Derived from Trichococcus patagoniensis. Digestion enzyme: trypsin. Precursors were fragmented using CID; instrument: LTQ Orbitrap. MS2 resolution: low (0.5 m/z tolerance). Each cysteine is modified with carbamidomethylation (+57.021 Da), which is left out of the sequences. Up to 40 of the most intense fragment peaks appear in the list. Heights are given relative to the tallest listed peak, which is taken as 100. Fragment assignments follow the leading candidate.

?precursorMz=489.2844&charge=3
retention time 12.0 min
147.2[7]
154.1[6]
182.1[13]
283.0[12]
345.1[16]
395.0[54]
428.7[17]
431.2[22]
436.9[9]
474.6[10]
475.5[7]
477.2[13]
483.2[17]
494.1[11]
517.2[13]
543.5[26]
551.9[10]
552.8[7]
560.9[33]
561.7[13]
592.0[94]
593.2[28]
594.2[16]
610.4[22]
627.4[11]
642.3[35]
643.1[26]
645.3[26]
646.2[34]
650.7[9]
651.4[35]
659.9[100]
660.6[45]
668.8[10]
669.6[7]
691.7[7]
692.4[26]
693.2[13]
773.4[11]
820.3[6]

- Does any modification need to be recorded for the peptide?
  Yes. Modification list: cyclisation to pyroglutamate on the N-terminus.

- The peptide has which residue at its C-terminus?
  Lysine (K)

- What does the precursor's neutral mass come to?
  1464.831 Da, which is the difference m/z − 1.00728 multiplied by 3.

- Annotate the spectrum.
  592.0 is y12(2+); 395.0 is y12(3+); 660.6 is b14(2+); 642.3 is y13(2+); 651.4 is b14-18(2+); 645.3 is y6; 543.5 is y11(2+); 483.2 is precursor-18(3+); 345.1 is y3; 477.2 is y9-18(2+) or b6-18; 517.2 is y5; 773.4 is y7; 668.8 is y14-18(2+); 436.9 is y8(2+); 147.2 is y1

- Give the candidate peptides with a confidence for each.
  - [Gln->pyro-Glu]-QATPGGVVKKGDVVK [0.99]

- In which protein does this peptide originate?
  Large ribosomal subunit protein uL14 (rplN, A0A2T5IP84), residues 45 to 59.

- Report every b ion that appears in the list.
  b14.